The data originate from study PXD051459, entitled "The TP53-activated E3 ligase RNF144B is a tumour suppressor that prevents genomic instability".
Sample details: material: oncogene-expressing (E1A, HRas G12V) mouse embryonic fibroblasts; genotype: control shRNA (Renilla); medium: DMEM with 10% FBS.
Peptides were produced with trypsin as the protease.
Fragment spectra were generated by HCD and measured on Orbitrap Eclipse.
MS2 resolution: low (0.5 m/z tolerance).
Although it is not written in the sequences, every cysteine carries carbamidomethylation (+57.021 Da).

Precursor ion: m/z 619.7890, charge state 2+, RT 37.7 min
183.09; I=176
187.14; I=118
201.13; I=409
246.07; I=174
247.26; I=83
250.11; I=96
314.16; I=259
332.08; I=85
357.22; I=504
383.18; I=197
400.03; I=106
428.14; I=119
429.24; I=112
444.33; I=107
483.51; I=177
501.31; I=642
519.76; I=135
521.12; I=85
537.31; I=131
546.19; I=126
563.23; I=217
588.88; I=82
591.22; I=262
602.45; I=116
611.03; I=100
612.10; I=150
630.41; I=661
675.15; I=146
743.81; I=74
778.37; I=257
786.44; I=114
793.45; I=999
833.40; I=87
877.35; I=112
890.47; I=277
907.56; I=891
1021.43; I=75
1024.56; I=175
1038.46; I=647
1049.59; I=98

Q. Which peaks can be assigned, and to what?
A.
m/z 793.45: y7+
m/z 907.56: y8+
m/z 630.41: y6+
m/z 1038.46: y9+
m/z 501.31: y5+
m/z 357.22: y3+
m/z 201.13: b2+
m/z 890.47: y8-NH3+
m/z 591.22: b5-H2O+
m/z 314.16: b3-H2O+
m/z 778.37: b7-NH3+
m/z 183.09: b2-H2O+
m/z 519.76: y9++
m/z 428.14: b4-H2O+
m/z 444.33: y4+
m/z 611.03: parent-H2O++
m/z 332.08: b3+
m/z 1021.43: y9-NH3+

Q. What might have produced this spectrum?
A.
1. EAMNYEGSPIK [secure]

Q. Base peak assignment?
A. m/z 793.45 is assigned as y7+, that is, the last 7 residues (YEGSPIK), charge 1+.